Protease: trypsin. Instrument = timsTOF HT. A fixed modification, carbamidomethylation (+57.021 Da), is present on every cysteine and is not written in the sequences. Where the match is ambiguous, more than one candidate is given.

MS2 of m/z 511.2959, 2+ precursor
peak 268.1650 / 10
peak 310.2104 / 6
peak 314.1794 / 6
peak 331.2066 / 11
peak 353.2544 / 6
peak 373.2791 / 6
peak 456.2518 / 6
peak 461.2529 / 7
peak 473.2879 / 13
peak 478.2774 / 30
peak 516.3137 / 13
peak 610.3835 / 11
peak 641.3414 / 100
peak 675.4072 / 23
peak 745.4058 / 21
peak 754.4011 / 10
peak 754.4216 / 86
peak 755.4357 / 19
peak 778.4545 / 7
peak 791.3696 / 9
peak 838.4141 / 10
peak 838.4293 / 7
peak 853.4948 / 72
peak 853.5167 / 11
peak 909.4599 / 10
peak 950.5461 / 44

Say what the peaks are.
331.2066 [y3] | 478.2774 [y4] | 641.3414 [y5] | 754.4216 [y6] | 853.4948 [y7] | 950.5461 [y8] | 268.1650 [b3] | 314.1794 [y3-NH3] | 461.2529 [y4-NH3] | 310.2104 [PVL internal]

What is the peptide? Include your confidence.
APVLYFVGR
Probability correct: 99%

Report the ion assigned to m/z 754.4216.
It is y6 at m/z 754.4216: the last 6 residues (LYFVGR), charge 1+.

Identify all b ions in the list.
b3.

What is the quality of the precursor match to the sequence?
The m/z calculates to 511.2951, so the error is +1.6 ppm.